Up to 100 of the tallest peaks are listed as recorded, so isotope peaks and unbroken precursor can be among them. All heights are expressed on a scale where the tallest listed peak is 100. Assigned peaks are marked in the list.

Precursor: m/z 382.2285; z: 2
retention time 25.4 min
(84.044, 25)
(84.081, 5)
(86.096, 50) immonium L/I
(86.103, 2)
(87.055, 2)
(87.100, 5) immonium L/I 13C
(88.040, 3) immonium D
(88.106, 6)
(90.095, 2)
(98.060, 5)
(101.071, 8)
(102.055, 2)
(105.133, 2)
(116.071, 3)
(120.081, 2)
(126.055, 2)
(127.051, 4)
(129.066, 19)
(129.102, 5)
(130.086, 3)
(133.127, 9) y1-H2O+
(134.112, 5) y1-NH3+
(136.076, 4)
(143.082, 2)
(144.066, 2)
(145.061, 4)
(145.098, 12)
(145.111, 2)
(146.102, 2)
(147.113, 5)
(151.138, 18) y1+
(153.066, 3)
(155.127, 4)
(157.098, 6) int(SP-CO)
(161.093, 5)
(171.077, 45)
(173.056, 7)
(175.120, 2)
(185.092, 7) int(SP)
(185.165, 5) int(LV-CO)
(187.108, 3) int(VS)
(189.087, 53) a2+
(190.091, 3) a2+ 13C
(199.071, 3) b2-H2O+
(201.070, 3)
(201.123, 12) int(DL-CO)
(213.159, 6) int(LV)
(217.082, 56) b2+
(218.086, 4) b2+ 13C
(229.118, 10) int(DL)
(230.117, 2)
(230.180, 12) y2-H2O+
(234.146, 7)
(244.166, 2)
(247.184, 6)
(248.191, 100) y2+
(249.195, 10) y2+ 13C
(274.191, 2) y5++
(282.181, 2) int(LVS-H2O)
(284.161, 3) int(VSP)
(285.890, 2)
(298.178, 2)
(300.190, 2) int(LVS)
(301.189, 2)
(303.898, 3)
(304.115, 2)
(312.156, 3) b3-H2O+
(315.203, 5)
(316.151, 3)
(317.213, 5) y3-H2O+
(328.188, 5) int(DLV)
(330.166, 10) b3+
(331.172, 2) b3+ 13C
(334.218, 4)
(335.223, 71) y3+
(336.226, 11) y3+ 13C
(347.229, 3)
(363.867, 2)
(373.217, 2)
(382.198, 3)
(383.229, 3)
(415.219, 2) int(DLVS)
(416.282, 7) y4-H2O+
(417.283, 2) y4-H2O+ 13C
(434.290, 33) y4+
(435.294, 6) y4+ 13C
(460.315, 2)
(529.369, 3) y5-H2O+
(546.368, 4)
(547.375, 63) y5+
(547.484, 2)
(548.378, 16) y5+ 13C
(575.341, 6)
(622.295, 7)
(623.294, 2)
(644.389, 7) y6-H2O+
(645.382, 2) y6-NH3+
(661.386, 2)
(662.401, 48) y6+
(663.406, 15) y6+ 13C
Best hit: TDLVSPK(+4) 0.99
Calculated monoisotopic mass: 762.4425 Da; Precursor error: -0.1 ppm; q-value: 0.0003; Neutral mass: 762.442 Da

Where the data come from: The sample under study is from Homo sapiens. Sample conditions: strain: HAP1; material: cells; dose: 5 µM; time: 4 hours; extract: diGly (ubiquitin remnant) peptide enrichment. Digestion was done with trypsin. How were the spectra acquired? On Q Exactive Plus, using HCD.